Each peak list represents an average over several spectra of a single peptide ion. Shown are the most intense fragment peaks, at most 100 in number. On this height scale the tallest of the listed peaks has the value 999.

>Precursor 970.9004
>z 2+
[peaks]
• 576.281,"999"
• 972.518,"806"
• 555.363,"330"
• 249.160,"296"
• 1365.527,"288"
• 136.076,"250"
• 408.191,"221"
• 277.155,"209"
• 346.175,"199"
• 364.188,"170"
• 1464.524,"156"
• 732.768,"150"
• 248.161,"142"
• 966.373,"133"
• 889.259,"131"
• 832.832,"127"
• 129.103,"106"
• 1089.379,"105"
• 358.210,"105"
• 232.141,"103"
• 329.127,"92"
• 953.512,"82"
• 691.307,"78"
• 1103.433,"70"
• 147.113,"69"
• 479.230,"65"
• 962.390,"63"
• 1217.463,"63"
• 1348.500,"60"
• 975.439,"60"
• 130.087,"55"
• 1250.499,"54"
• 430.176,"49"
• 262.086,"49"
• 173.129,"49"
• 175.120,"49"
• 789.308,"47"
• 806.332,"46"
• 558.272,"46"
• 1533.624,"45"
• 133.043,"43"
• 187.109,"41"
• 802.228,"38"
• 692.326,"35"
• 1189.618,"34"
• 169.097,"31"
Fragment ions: 129.103 y1-H2O; 130.087 y1-NH3; 133.043 immonium C(cam); 136.076 immonium Y; 147.113 y1; 169.097 int PA; 248.161 y2; 249.160 a2; 262.086 int C[Carbamidomethyl]T; 277.155 b2; 329.127 int PAC[Carbamidomethyl]; 346.175 b3-H2O; 364.188 b3; 408.191 y3; 430.176 int PAC[Carbamidomethyl]T; 479.230 y4; 558.272 y5-H2O; 576.281 y5; 691.307 y6; 732.768 y12²⁺; 789.308 y13²⁺; 806.332 y7; 832.832 y14²⁺; 962.390 p-NH3²⁺; 966.373 y8; 975.439 b8; 1103.433 y9; 1217.463 y10; 1250.499 b10; 1348.500 b11-NH3; 1365.527 b11; 1464.524 y12; 1533.624 b13
Match: YLSISC[Carbamidomethyl]NHC[Carbamidomethyl]DDPAC[Carbamidomethyl]TK
Confidence: confident, 99%
Chemical formula: C78H121N23O29S3
Matched intensity: 70%
Backbone bonds with an ion: 13 of 15
From protein: Probable anaerobic dimethyl sulfoxide reductase chain YnfG (ynfG, P0AAJ1)
Location: 62-77

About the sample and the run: Biological source: Escherichia coli. Fragmentation technique: HCD.